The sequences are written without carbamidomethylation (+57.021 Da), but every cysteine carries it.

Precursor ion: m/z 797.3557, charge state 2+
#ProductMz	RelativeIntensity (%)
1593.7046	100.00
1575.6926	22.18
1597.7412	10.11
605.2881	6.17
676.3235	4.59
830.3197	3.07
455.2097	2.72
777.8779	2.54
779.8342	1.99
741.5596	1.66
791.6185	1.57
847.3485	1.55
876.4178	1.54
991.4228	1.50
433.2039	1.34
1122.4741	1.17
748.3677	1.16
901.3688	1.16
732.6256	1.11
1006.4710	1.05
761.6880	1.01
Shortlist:
1. QK(hib)EMDEAATAEER (40%)
Annotated peaks:
  433.2039 y3
  455.2097 b3-NH3
  605.2881 y5
  676.3235 y6
  830.3197 b6-NH3
  847.3485 b6
  901.3688 b7-NH3
  991.4228 y9
  1122.4741 y10
  1593.7046 p

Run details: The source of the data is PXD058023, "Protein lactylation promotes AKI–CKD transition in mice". The biological material was derived from Mus musculus. enzyme=trypsin. Spectra were acquired on timsTOF Pro. The peak lists were processed by MaxQuant, which moves fragments of known charge to their 1+ m/z.